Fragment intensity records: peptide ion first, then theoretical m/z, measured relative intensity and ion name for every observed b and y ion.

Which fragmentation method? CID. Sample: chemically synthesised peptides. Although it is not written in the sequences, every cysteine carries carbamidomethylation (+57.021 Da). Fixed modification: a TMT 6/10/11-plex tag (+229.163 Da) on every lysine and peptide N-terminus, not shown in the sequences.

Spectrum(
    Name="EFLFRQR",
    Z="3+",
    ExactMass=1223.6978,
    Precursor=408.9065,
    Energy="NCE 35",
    peak_list={175.119: (25, "y1"), 230.143: (6, "y3^2+"), 303.178: (34, "y2"), 359.213: (47, "b1"), 360.219: (13, "y5^2+"), 433.753: (92, "y6^2+"), 459.279: (2, "y3"), 461.771: (70, "b5^2+"), 506.281: (100, "b2"), 525.800: (57, "b6^2+"), 606.347: (2, "y4"), 619.365: (66, "b3"), 766.434: (8, "b4")}
)

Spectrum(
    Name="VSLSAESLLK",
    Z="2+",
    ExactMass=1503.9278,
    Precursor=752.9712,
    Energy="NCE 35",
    peak_list={329.239: (37, "b1"), 376.276: (52, "y1"), 416.271: (36, "b2"), 489.360: (48, "y2"), 529.355: (32, "b3"), 588.855: (3, "y9^2+"), 602.444: (18, "y3"), 616.387: (31, "b4"), 687.424: (26, "b5"), 689.476: (62, "y4"), 816.466: (59, "b6"), 818.518: (36, "y5"), 889.556: (38, "y6"), 903.498: (34, "b7"), 976.588: (79, "y7"), 1016.583: (32, "b8"), 1089.672: (26, "y8"), 1129.667: (55, "b9"), 1176.704: (100, "y9")}
)

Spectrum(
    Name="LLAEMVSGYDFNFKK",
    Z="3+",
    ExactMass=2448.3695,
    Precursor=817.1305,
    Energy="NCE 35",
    peak_list={343.254: (19, "b1"), 367.270: (3, "y2^2+"), 376.276: (13, "y1"), 440.805: (7, "y3^2+"), 456.338: (17, "b2"), 497.826: (8, "y4^2+"), 527.375: (13, "b3"), 571.360: (100, "y5^2+"), 628.874: (9, "y6^2+"), 656.418: (28, "b4"), 710.405: (5, "y7^2+"), 733.534: (10, "y2"), 738.916: (15, "y8^2+"), 782.432: (36, "y9^2+"), 787.459: (25, "b5"), 831.966: (9, "y10^2+"), 880.602: (7, "y3"), 886.527: (24, "b6"), 897.487: (30, "y11^2+"), 962.008: (12, "y12^2+"), 973.559: (11, "b7"), 994.645: (8, "y4"), 997.526: (26, "y13^2+"), 1030.580: (5, "b8"), 1037.558: (15, "b14^2+"), 1054.069: (31, "y14^2+"), 1141.713: (7, "y5"), 1193.644: (5, "b9"), 1256.740: (5, "y6"), 1308.671: (31, "b10"), 1419.804: (2, "y7"), 1455.739: (2, "b11"), 1476.825: (5, "y8"), 1563.857: (7, "y9"), 1569.782: (2, "b12"), 1662.926: (1, "y10"), 1716.850: (1, "b13")}
)

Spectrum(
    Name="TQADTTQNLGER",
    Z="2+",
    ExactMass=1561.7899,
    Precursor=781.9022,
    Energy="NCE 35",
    peak_list={304.162: (2, "y2"), 331.218: (8, "b1"), 361.183: (5, "y3"), 459.276: (12, "b2"), 474.267: (8, "y4"), 530.314: (10, "b3"), 588.310: (7, "y5"), 645.341: (100, "b4"), 716.369: (5, "y6"), 746.388: (12, "b5"), 817.416: (9, "y7"), 847.436: (8, "b6"), 918.464: (99, "y8"), 975.494: (10, "b7"), 1033.491: (19, "y9"), 1089.537: (14, "b8"), 1104.528: (16, "y10"), 1202.621: (13, "b9"), 1232.587: (11, "y11"), 1259.643: (4, "b10"), 1388.686: (24, "b11")}
)